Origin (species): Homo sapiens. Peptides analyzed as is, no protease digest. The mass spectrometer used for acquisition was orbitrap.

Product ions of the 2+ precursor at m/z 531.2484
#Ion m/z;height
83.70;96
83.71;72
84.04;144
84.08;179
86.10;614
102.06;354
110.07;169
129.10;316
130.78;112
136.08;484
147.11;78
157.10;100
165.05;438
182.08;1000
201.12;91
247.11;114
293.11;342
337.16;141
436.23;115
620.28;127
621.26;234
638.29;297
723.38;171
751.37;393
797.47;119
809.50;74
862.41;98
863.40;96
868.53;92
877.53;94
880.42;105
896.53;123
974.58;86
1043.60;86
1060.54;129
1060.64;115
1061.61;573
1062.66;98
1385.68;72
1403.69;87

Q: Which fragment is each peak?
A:
182.08 y1
337.16 b3
436.23 b4
638.29 b6
751.37 b7
880.42 b8
293.11 y2-H2O
620.28 b6-H2O
621.26 b6-NH3
863.40 b8-NH3
723.38 a7
84.04 immonium E-H2O
86.10 immonium L/I
102.06 immonium E
110.07 immonium H
136.08 immonium Y

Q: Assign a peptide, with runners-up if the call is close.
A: QAHVSDLEY
Probability: 0.99